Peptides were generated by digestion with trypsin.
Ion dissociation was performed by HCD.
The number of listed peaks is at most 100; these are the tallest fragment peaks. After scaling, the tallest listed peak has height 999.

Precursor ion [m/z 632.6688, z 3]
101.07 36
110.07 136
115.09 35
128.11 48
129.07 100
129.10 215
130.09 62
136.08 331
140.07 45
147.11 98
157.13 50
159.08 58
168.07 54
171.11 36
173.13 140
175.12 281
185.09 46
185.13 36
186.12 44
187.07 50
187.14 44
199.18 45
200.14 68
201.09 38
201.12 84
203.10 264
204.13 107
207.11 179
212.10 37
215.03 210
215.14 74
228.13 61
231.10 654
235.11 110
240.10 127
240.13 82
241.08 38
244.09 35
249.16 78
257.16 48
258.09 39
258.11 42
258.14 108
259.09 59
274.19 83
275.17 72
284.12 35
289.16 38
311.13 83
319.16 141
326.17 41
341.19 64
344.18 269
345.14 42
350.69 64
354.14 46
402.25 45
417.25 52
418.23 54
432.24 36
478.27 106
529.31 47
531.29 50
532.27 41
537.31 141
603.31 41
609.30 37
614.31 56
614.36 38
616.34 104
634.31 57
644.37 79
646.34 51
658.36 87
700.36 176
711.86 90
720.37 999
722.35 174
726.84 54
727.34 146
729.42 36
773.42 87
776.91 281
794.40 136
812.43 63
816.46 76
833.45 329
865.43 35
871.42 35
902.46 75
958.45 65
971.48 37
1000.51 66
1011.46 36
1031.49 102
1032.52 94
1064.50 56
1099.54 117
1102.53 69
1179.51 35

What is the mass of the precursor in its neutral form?
Take the m/z, subtract 1.00728, multiply what remains by 3, and you get 1894.985 Da.

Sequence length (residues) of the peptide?
The peptide is 17 residues long.

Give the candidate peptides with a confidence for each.
TELLPSRPHAPC[Carbamidomethyl]PPAPR, 99%

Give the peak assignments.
[(175.12, "y1"), (537.31, "y5"), (794.40, "y7"), (865.43, "y8"), (1099.54, "y10"), (720.37, "y13 2+"), (776.91, "y14 2+"), (833.45, "y15 2+"), (231.10, "b2"), (344.18, "b3"), (711.86, "y13-NH3 2+"), (326.17, "b3-H2O"), (203.10, "a2"), (341.19, "internal-PSR"), (646.34, "internal-PSRPHA"), (110.07, "imm. H")]
Probably mixed in: YAEEELEQVR, charge 2, m/z 633.30; its peaks: b2 235.11, y2 274.19, y3 402.25, y4 531.29, y5 644.37, y6 773.42, y7 902.46